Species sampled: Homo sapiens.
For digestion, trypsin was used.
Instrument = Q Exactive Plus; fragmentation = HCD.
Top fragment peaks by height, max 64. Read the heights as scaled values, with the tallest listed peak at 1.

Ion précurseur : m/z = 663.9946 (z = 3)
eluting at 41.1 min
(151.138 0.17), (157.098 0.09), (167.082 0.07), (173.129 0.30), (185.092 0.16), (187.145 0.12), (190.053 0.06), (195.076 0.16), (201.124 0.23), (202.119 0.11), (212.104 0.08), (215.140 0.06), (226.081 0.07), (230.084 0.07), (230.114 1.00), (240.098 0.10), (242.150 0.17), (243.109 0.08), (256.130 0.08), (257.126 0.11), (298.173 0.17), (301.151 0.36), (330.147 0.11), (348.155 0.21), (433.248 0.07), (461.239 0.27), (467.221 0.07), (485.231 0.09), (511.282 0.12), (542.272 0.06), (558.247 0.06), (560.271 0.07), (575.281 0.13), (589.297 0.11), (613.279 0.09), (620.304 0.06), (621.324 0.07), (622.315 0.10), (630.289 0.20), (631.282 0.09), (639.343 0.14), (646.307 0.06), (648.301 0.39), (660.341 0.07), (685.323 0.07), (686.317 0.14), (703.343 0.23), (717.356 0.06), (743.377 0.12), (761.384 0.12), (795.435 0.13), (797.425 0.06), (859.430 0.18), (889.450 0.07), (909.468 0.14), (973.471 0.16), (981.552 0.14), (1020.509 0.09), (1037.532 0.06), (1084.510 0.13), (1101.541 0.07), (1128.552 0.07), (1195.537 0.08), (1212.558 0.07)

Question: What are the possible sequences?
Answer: TQAPSYLQQNGVQNYM(ox)K(+4), probability 99%

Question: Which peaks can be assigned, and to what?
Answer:
151.138 → y_1
157.098 → internal GV
167.082 → internal PS-H2O
185.092 → internal PS
202.119 → a_2
212.104 → b_2-H2O
230.114 → b_2
242.150 → internal LQ
243.109 → internal QN
256.130 → internal APS
257.126 → internal QQ
298.173 → y_2
301.151 → b_3
330.147 → internal PSY-H2O
348.155 → internal PSY
461.239 → y_3
467.221 → b_5-H2O
485.231 → b_5
511.282 → y_4-CH4SO
558.247 → y_4-NH3
575.281 → y_4
589.297 → internal PSYLQ
620.304 → a_6
630.289 → b_6-H2O
631.282 → b_6-NH3
639.343 → y_5-CH4SO
648.301 → b_6
686.317 → y_5-NH3
703.343 → y_5
717.356 → internal PSYLQQ
743.377 → b_7-H2O
761.384 → b_7
795.435 → y_7-CH4SO
859.430 → y_7
889.450 → b_8
973.471 → y_8
1037.532 → y_9-CH4SO
1084.510 → y_9-NH3
1101.541 → y_9
1212.558 → y_10-NH3

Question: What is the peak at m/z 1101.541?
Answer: m/z 1101.541 corresponds to y_9, i.e. the last 9 residues (QNGVQNYMK), charge 1+.

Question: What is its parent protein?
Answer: Cullin-5 (CUL5, Q93034), residues 216 to 232.

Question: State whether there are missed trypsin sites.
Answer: None present.